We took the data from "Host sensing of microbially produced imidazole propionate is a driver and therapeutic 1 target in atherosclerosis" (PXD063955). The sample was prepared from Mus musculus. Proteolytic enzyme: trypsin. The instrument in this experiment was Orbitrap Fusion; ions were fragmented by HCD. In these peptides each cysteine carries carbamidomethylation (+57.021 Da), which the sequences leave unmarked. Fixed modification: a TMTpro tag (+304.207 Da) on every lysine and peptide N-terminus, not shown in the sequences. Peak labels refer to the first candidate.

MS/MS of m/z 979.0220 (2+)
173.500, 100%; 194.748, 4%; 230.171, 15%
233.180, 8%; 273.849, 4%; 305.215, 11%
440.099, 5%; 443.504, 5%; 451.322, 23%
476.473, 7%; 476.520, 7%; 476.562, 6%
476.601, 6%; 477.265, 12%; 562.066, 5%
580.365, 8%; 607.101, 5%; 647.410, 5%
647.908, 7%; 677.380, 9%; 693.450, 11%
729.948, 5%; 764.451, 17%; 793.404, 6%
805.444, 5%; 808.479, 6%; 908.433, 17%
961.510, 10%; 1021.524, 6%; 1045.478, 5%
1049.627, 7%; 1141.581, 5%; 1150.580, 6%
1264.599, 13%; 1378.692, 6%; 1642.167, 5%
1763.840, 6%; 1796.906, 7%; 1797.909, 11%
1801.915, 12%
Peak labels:
y1 +K 451.322
y2 +E 580.365
y3 +L 693.450
y4 +D 808.479
y6 +IQ 1049.627
b2 +GD 477.265
b6 793.404
b7 +D 908.433
b8 +I 1021.524
b10 +QD 1264.599
whole tag 305.215
Candidates, best first: {"GDTGSADIQDLEK": "99%"}
PTMs: only the fixed ones
Molecular formula: C70[13C]14H139N17[15N]4O31
Theoretical neutral mass: 1956.0297 Da
Precursor error: -0.1 ppm
Intensity explained: 29%
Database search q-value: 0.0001
Source protein: Signal recognition particle receptor subunit beta (Srprb, P47758)
Residues: 251-263
Neutral mass: 1956.029 Da
Stretches of unproven order: G1-D2, T3-A6